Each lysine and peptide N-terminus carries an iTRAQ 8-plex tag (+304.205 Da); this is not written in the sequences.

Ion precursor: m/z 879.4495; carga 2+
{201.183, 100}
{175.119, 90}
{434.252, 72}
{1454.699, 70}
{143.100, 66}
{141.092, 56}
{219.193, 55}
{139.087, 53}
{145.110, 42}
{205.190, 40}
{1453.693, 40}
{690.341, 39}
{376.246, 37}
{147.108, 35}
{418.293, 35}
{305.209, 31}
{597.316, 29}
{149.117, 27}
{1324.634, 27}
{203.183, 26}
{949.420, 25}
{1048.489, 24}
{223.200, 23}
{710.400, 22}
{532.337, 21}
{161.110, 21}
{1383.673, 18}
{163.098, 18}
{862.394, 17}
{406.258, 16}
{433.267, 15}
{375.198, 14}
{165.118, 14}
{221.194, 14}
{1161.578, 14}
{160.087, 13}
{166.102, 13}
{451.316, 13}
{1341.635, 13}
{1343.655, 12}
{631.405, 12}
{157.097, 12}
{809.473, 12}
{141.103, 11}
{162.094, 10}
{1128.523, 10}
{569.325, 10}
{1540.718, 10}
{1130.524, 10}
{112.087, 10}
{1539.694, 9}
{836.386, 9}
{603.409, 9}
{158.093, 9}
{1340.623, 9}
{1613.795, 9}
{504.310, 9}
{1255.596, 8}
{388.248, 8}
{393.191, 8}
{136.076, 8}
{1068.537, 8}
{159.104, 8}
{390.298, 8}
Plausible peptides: {"EYLVSGDVSEAER": "very strong, 99%"}
Chemical formula: C68[13C]7H120N19[15N]O28
Precursor mass error: +3.3 ppm
Intensity explained: 29%
Cleavages seen: 8 of 12
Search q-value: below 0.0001
Residues the ladder does not order: G6-D7, V8-E10, A11-E12
Interpreted peaks: immonium R-NH3 (112.087); immonium Y (136.076); y1-NH3 (158.093); y1 (175.119); y3 (375.198); a1 (406.258); b1 (434.252); a2 (569.325); b2 (597.316); y6 (690.341); b3 (710.400); b4 (809.473); y8 (862.394); y9 (949.420); y10 (1048.489); b7 (1068.537); y11 (1161.578); y12 (1324.634)

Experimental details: Organism of origin: Acanthochromis polyacanthus. Recorded for this sample: material: whole brain; time: juvenile, 5 weeks old; extract: protein, tryptic peptides, SCX fractionated; mixed channels: control and elevated CO2 (short-term, long-term, inter-generational) for sensitive and tolerant parental phenotypes. The sample was digested using trypsin. Spectra from Q Exactive HF.